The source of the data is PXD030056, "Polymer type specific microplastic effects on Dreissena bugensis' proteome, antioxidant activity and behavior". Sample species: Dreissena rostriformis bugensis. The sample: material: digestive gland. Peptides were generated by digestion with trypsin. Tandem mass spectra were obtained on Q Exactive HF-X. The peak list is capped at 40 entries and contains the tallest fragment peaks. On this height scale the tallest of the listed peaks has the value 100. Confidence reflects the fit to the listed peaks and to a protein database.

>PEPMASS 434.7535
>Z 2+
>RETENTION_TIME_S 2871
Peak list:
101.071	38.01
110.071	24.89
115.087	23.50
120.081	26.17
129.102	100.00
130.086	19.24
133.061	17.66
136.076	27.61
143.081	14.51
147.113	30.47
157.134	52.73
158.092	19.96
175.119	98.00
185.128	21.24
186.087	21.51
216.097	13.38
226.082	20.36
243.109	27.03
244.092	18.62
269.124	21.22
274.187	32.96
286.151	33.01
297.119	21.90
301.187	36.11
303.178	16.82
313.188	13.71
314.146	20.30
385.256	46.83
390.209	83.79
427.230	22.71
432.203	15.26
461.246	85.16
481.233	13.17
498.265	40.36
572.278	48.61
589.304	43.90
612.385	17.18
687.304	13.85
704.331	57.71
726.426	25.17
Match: AANNLPLR (good, 95%)
Chemical formula: C37H65N13O11
Mass error: -0.2 ppm
Bonds covered: 4 of 7
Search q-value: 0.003
Source protein: Sulfatase N-terminal domain-containing protein (DPMN_016123, A0A9D4N937)
Residues: 244-251
Cleavage: one end was not made by the enzyme
Fragment assignments:
175.119,y_1+
385.256,y_3+
726.426,y_6+
115.087,a_2+
158.092,y_1-NH3+
612.385,y_5+
143.081,b_2+